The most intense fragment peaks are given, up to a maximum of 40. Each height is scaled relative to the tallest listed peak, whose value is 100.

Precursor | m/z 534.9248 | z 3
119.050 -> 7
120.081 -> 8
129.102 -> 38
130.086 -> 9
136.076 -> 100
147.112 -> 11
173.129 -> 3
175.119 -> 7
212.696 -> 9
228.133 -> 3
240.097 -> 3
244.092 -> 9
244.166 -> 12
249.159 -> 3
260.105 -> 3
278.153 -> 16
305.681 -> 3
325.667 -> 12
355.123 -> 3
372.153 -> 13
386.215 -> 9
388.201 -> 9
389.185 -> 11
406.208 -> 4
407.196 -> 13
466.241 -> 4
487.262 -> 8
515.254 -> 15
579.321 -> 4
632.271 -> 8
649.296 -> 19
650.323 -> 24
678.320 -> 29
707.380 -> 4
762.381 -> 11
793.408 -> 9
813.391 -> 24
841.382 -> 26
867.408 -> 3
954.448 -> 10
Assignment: TQREYYLNEQMK
Assignment confidence: 0.99
Molecular formula: C69H107N19O23S; Intensity explained: 77%; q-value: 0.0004; Precursor neutral mass: 1601.753 Da; Residues whose order the peaks leave open: T1-R3, N8-E9
Peaks accounted for: {"y1": 147.11, "y2": 278.15, "y3": 406.21, "y5": 649.30, "y6": 762.38, "b3": 386.22, "b4": 515.25, "b5": 678.32, "b6": 841.38, "y1-H2O": 129.10, "y1-NH3": 130.09, "y3-H2O": 388.20, "y3-NH3": 389.19, "y5-NH3": 632.27, "a4": 487.26, "a5": 650.32, "a6": 813.39, "int. LN": 228.13, "int. NE": 244.09, "int. QM": 260.11, "int. NEQ": 372.15, "imm(Y)": 136.08}

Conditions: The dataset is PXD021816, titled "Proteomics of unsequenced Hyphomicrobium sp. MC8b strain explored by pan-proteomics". The sample derives from Hyphomicrobium sp. MC8b. Experimental condition: strain: MC8b; material: cells; medium: mineral minimal medium; time: exponential phase; genome: PRJEB40967. Peptides were generated by digestion with trypsin. MS instrument: Q Exactive HF.